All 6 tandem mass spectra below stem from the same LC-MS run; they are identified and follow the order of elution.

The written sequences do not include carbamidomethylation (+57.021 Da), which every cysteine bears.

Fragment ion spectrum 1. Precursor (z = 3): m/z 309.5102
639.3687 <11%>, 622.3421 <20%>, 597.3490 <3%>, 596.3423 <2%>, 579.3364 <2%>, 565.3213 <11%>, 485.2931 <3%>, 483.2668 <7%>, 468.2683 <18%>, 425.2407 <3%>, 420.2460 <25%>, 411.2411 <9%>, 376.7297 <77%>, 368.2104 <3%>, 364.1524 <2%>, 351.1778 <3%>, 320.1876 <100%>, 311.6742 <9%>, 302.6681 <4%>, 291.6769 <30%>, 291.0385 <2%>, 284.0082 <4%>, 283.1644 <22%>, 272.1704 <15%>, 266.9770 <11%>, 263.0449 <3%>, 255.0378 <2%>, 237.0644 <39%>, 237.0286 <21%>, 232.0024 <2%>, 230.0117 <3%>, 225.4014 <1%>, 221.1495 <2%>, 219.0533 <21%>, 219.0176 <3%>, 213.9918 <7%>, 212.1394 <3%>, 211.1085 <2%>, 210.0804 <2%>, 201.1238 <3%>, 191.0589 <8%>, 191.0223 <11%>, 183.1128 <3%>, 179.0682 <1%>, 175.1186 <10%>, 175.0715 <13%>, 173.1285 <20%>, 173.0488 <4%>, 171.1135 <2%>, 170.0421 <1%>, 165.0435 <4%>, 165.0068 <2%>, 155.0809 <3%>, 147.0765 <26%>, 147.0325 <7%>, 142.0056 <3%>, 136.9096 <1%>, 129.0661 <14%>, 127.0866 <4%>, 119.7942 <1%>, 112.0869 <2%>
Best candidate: SSLGPGRPR
ID confidence: 0.99
Fragment assignments: R-NH3 immonium (112.09), internal GP-CO (127.09), a_2 (147.08), internal GP (155.08), internal LG (171.11), internal SL-CO (173.13), b_2 (175.07), y_1 (175.12), internal SL-H2O (183.11), internal SL (201.12), y_2 (272.17), y_5-NH3^2 (283.16), y_5^2 (291.68), y_6-NH3^2 (311.67), y_6^2 (320.19), y_7^2 (376.73), y_8^2 (420.25), y_4-NH3 (468.27), y_4 (485.29), y_5-NH3 (565.32), y_6-NH3 (622.34), y_6 (639.37)

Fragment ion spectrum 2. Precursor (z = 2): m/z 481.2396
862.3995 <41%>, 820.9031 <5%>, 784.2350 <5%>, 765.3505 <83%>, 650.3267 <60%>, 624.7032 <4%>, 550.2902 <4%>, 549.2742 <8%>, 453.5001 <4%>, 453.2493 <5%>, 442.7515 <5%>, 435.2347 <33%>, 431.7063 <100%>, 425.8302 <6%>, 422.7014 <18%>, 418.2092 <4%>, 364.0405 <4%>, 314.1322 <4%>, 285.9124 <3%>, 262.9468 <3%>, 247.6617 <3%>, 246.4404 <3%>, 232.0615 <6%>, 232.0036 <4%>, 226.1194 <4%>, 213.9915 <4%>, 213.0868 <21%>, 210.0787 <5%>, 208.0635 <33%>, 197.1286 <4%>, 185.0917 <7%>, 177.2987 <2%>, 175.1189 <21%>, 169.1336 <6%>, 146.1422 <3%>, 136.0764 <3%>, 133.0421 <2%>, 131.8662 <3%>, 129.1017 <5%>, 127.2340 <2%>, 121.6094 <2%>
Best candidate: VPDTNPYR
ID confidence: 0.99
Fragment assignments: Y immonium (136.08), a_2 (169.13), y_1 (175.12), internal PD-CO (185.09), b_2 (197.13), internal PD (213.09), internal PDT (314.13), y_3-NH3 (418.21), y_7-H2O^2 (422.70), y_7^2 (431.71), y_3 (435.23), y_4 (549.27), y_5 (650.33), y_6 (765.35), y_7 (862.40)

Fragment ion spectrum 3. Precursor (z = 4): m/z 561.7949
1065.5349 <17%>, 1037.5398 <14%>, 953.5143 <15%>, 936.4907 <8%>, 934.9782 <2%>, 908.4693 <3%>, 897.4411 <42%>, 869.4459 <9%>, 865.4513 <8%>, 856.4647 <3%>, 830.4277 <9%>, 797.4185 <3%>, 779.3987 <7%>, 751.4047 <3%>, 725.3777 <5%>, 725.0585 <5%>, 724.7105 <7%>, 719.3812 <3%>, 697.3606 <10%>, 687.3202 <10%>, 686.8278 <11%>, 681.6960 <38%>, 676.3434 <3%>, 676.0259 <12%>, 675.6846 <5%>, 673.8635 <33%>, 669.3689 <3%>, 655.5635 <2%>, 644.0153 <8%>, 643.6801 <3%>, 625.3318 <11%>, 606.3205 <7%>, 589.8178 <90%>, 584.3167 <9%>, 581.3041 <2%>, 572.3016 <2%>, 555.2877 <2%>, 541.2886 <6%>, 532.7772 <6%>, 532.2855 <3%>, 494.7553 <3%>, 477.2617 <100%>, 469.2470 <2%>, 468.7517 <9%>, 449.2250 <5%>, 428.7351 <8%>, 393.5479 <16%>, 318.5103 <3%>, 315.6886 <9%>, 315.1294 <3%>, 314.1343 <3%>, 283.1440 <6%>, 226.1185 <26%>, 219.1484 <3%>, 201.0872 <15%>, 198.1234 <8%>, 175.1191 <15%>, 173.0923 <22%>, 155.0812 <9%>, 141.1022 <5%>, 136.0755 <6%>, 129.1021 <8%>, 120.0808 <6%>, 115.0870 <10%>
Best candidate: AENLRPSEPAPQPPEGRTLQG
ID confidence: 0.90
Fragment assignments: a_2 (173.09), b_2 (201.09), internal PSE (314.13), b_3 (315.13), b_8^2 (449.23), y_9-H2O^2 (468.75), y_9-NH3^2 (469.25), y_10-H2O^2 (532.78), y_11-H2O^2 (581.30), b_5 (584.32), y_17^3 (606.32), y_18^3 (644.02), a_8 (869.45), b_8 (897.44), y_9-H2O (936.49), a_10 (1037.54), b_10 (1065.53)

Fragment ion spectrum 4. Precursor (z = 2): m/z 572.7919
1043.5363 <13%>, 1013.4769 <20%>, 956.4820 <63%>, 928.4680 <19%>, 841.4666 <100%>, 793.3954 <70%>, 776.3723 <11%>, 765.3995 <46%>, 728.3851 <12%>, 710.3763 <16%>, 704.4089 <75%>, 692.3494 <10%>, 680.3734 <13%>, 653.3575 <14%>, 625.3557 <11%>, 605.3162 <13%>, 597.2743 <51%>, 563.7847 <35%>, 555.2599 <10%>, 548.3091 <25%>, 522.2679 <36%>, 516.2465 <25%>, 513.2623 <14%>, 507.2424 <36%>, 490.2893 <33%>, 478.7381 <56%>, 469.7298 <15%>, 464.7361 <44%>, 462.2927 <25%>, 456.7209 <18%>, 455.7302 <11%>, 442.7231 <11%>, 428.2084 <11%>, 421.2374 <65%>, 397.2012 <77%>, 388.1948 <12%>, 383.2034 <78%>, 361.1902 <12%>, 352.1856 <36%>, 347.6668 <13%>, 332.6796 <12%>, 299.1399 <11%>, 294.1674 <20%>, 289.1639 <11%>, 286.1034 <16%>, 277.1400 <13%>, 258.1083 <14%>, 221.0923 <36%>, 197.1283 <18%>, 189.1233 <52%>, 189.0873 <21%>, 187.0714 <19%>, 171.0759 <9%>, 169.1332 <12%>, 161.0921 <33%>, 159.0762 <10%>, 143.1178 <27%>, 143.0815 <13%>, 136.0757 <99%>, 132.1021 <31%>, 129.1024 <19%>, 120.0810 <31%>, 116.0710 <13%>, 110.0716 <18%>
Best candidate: TSDHRPVYGL
ID confidence: 0.99
Fragment assignments: H immonium (110.07), y_1 (132.10), Y immonium (136.08), a_2 (161.09), internal PV-CO (169.13), b_2-H2O (171.08), b_2 (189.09), y_2 (189.12), internal PV (197.13), internal YG (221.09), b_3-H2O (286.10), internal HR (294.17), b_5^2 (299.14), b_6^2 (347.67), y_3 (352.19), b_7-H2O^2 (388.19), b_7^2 (397.20), y_7^2 (421.24), b_8-H2O^2 (469.73), b_8^2 (478.74), internal HRPV (490.29), b_9^2 (507.24), y_9-H2O^2 (513.26), y_9^2 (522.27), y_5 (548.31), p-H2O^2 (563.78), b_5 (597.27), y_6 (704.41), a_7 (765.40), b_7-NH3 (776.37), b_7 (793.40), y_7 (841.47), b_9 (1013.48), y_9 (1043.54)

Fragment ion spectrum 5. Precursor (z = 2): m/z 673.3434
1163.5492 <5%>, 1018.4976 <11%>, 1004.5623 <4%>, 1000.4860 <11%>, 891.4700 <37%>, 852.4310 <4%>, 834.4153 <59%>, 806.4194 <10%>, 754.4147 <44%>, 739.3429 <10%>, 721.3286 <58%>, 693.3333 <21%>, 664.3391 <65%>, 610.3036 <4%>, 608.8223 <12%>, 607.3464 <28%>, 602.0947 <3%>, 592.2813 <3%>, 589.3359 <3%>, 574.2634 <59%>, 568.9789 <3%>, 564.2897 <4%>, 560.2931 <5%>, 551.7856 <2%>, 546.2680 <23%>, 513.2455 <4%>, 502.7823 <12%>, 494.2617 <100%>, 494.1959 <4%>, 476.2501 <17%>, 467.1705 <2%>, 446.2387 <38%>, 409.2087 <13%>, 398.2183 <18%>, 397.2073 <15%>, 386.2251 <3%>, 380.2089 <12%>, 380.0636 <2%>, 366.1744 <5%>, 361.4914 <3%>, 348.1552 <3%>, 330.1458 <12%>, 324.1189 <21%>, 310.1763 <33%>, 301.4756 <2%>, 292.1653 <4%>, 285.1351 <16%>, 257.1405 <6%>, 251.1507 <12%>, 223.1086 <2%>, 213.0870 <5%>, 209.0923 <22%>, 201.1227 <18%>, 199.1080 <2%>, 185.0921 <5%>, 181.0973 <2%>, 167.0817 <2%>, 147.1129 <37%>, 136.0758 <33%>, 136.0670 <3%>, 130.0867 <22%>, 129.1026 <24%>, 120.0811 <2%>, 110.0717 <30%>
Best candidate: EPDIHFLPSYK
ID confidence: 0.99
Fragment assignments: H immonium (110.07), F immonium (120.08), y_1-H2O (129.10), y_1-NH3 (130.09), Y immonium (136.08), y_1 (147.11), internal PS-H2O (167.08), internal PS (185.09), a_2 (199.11), b_2-H2O (209.09), internal PD (213.09), internal IH (251.15), internal HF-CO (257.14), internal HF (285.14), y_2-H2O (292.17), y_2 (310.18), b_3-H2O (324.12), internal PSY-H2O (330.15), internal PSY (348.16), y_3 (397.21), internal IHF (398.22), y_7^2 (446.24), y_4-H2O (476.25), y_4 (494.26), y_8^2 (502.78), internal DIHF (513.25), y_9-NH3^2 (551.79), y_9^2 (560.29), b_5-H2O (574.26), y_5-H2O (589.34), y_5 (607.35), y_10^2 (608.82), internal PDIHF (610.30), p-H2O^2 (664.34), b_6-H2O (721.33), b_6 (739.34), y_6 (754.41), b_7-H2O (834.42), b_7 (852.43), y_7 (891.47), y_8 (1004.56), b_9-H2O (1018.50)

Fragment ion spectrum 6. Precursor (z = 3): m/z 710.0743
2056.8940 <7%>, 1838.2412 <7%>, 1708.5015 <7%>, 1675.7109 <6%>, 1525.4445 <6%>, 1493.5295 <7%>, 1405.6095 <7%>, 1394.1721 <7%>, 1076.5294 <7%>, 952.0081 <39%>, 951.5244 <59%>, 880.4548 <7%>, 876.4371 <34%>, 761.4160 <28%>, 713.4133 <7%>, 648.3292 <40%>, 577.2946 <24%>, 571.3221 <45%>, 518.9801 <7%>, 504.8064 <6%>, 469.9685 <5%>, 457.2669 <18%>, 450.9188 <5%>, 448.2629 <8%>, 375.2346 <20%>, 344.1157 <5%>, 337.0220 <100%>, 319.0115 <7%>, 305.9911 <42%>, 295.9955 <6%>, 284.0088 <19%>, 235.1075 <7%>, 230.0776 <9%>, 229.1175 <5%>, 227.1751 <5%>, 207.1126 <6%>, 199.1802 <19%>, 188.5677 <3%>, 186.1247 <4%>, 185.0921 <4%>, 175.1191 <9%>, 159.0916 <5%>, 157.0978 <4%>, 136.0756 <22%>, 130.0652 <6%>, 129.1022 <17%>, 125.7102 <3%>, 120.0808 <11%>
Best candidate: LLPPRPPPALSLDIASDSLR
ID confidence: 0.90
Fragment assignments: y_1 (175.12), a_2 (199.18), b_2 (227.18), y_3 (375.23), internal PPRP (448.26), y_5 (577.29), y_6 (648.33), y_7 (761.42), y_8 (876.44), y_18^2 (951.52)

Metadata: The specimen is from Homo sapiens. MS/MS fragmentation: HCD.